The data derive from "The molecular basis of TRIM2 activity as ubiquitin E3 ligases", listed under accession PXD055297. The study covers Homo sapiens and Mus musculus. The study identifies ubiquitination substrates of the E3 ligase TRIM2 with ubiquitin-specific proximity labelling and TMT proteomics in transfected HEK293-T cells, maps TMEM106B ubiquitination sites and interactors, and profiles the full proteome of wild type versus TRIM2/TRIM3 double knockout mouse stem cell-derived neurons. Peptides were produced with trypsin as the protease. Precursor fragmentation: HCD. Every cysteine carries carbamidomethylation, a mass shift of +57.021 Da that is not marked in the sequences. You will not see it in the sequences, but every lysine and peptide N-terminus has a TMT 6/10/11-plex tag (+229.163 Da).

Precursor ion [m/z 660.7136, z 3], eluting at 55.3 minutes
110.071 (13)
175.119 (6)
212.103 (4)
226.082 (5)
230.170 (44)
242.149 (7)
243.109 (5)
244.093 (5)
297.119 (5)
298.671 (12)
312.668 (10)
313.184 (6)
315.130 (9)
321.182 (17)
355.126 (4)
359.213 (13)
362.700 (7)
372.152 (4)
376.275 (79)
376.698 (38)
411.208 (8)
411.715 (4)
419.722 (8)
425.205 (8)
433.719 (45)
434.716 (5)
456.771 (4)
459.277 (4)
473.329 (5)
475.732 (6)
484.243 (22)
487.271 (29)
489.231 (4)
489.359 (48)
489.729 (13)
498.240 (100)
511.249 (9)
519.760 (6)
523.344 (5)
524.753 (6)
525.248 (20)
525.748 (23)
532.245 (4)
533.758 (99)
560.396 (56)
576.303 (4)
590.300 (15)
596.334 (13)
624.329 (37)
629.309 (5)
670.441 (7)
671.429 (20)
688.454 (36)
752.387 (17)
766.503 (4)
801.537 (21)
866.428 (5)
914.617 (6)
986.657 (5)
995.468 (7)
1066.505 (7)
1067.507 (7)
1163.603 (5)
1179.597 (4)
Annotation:
* 376.275 = y1 +K
* 489.359 = y2 +I
* 560.396 = y3 +A
* 688.454 = y4 +Q
* 801.537 = y5 +L
* 914.617 = y6 +L
* 359.213 = b1 +E
* 487.271 = b2 +Q
* 624.329 = b3 +H
* 312.668 = b3++
* 752.387 = b4 +Q
* 376.698 = b4++
* 866.428 = b5 +N
* 433.719 = b5++
* 995.468 = b6 +E
* 498.240 = b6++
* 1066.505 = b7 +A
* 533.758 = b7++
* 1179.597 = b8 +L
* 590.300 = b8++
* 670.441 = y4-H2O
* 671.429 = y4-NH3
* 425.205 = b5-NH3++
* 489.231 = b6-H2O++
* 489.729 = b6-NH3++
* 524.753 = b7-H2O++
* 525.248 = b7-NH3++
* 459.277 = a2
* 596.334 = a3
* 226.082 = internal NE-H2O
* 242.149 = internal LQ
* 243.109 = internal QN
* 244.093 = internal NE
* 297.119 = internal NEA-H2O
* 313.184 = internal LQA
* 315.130 = internal NEA
* 372.152 = internal QNE
* 110.071 = immonium H
* 230.170 = whole tag
* 525.748 = b7-NH3++ M+1
* 1067.507 = b7 M+1
Putative IDs:
  EQHQNEALLQAIK	99%
PTMs: only the fixed ones
Formula: C81[13C]8H148N22[15N]2O26
Cleavages seen: 12 of 12
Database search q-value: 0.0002
Precursor neutral mass: 1979.119 Da